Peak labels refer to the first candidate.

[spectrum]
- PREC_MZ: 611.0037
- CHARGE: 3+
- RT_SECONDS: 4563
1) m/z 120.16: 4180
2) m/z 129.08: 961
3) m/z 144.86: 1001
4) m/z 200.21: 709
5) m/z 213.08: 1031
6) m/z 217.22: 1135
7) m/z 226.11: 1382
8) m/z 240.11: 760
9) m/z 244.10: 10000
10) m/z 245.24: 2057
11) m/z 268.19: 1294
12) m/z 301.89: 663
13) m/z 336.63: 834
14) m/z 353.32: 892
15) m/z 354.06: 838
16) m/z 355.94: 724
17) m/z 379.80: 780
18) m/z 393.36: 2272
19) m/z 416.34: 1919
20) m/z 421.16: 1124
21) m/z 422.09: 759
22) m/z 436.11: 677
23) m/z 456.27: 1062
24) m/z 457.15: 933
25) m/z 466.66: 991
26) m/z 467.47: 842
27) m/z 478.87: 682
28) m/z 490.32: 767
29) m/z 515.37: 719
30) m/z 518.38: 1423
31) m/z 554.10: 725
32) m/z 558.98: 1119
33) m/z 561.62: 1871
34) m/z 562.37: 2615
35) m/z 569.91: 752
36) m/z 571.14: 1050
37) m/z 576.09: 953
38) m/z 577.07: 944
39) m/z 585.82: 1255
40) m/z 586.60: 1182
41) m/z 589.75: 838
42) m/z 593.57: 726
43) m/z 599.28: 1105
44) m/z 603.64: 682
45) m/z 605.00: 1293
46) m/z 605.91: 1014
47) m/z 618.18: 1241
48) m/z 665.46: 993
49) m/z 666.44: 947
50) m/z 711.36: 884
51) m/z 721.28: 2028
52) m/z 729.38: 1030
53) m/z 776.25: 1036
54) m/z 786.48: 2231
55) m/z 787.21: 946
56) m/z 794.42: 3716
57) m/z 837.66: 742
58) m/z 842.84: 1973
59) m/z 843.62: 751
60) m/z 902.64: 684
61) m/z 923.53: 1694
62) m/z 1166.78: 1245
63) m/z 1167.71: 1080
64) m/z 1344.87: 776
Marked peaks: [(244.10, "y2"), (456.27, "y4"), (729.38, "y6"), (786.48, "y7"), (1166.78, "y11"), (562.37, "y16+++"), (665.46, "b6"), (466.66, "b9++"), (711.36, "y6-H2O"), (217.22, "a2"), (794.42, "b15++ or y15++"), (842.84, "y16++ or b16++"), (120.16, "immonium F"), (1167.71, "y11 iso1")]
Best candidate: FPGLIHPGLIGC[Carbamidomethyl]LPDPK, near certain, 99%
PTMs: carbamidomethylation on C12
Chemical formula: C86H135N21O21S
Calculated monoisotopic mass: 1829.9862 Da
Precursor mass error: +1.7 ppm
Explained intensity: 39%
Backbone bonds with an ion: 7 of 16
Precursor neutral mass: 1829.989 Da

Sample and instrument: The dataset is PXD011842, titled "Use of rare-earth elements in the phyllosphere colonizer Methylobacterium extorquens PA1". The sample was obtained from Methylorubrum extorquens PA1. Sample conditions: strain: PA1; material: bacterial cells; setting: in planta (Arabidopsis thaliana phyllosphere). The protein sample was treated with trypsin for digestion. Instrument used: Orbitrap Fusion. Fragmentation used: HCD. MS2 resolution: low (0.5 m/z tolerance).